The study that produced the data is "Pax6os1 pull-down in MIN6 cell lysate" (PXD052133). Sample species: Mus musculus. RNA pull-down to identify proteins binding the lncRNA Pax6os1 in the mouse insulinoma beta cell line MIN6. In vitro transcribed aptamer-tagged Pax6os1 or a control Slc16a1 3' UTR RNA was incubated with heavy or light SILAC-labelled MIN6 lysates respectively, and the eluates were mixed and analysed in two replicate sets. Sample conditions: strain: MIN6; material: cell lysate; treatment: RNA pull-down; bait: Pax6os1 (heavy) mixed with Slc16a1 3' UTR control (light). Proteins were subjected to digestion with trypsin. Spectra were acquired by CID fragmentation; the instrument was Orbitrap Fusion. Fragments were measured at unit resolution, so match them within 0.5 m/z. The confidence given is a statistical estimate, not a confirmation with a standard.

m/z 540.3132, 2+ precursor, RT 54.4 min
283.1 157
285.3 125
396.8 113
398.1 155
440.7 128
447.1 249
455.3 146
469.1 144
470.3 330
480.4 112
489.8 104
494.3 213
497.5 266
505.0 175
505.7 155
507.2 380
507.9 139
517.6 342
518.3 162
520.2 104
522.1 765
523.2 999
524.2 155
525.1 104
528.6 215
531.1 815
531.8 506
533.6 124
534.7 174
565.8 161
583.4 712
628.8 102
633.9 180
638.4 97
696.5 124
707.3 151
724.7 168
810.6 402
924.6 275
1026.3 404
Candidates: {"VAVNILNNGR(+10)": "99%"}
Molecular formula: C39[13C]6H80N12[15N]4O14
Backbone bonds with an ion: 6 of 9
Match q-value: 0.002
From protein: Very long-chain specific acyl-CoA dehydrogenase, mitochondrial (Acadvl, P50544)
Location: 333-342
Species: Mus musculus
Order taken from the database: V1-A2, N8-R10
Fragment ions: 470.3 y4, 583.4 y5, 696.5 y6, 810.6 y7, 455.3 y8^2, 497.5 b5, 724.7 b7, 480.4 b5-17, 531.1 precursor-18^2